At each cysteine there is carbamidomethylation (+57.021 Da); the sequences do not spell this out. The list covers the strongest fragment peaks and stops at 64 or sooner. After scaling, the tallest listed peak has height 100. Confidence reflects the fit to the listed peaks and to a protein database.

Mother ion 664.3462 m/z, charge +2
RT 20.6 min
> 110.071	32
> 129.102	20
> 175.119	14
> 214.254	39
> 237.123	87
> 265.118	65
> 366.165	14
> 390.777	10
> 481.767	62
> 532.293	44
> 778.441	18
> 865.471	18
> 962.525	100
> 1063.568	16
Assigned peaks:
m/z 175.119: y1 +R
m/z 778.441: y7
m/z 865.471: y8 +S
m/z 962.525: y9 +P
m/z 481.767: y9(2+)
m/z 1063.568: y10 +T
m/z 532.293: y10(2+)
m/z 265.118: b2 +TY
m/z 366.165: b3 +T
m/z 237.123: a2
ID: TYTPSSSKSLTR [high, 90%]
Modified residues: none | Chemical formula: C56H94N16O21 | Theoretical neutral mass: 1326.6779 Da | Intensity explained: 81% | Backbone bonds with an ion: 5 of 11 | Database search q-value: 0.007 | From protein: Alpha-2-macroglobulin (DPMN_107739, A0A9D4K7I7) | Organism: Dreissena polymorpha | Neutral mass: 1326.678 Da

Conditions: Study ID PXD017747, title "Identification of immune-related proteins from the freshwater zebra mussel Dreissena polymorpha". Sampled organism(s): Dreissena polymorpha. Cleaved with trypsin. Analysis was carried out on Q Exactive HF.